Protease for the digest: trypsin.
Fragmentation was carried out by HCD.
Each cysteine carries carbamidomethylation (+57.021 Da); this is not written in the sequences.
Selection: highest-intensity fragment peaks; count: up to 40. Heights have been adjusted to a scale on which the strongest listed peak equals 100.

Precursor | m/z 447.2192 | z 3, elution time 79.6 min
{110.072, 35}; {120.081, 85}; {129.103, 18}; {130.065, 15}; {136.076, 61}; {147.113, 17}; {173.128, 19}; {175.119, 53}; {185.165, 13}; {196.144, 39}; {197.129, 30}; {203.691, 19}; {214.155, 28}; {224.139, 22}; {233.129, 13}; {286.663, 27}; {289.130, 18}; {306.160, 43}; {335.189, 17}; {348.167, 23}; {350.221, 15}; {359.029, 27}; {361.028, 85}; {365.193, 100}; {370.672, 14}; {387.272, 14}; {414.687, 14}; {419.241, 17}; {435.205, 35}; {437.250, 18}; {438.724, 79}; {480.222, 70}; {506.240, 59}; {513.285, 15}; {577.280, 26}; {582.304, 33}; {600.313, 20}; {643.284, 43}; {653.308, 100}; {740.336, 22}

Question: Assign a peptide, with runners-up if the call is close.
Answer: LVHSYPYDW(+3.99)R
Assignment confidence: strong, 90%

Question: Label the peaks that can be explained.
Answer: 110.072 (imm(H)), 136.076 (imm(Y)), 175.119 (y1), 185.165 (a2), 348.167 (y2-NH3), 350.221 (b3), 365.193 (y2), 370.672 (y5++), 419.241 (b4-H2O), 437.250 (b4), 480.222 (y3), 582.304 (b5-H2O), 600.313 (b5), 643.284 (y4), 740.336 (y5)

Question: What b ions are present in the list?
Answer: b3, b4 and b5.

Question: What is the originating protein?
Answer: Isoleucine--tRNA ligase, mitochondrial (IARS2, Q9NSE4), residues 459 to 468.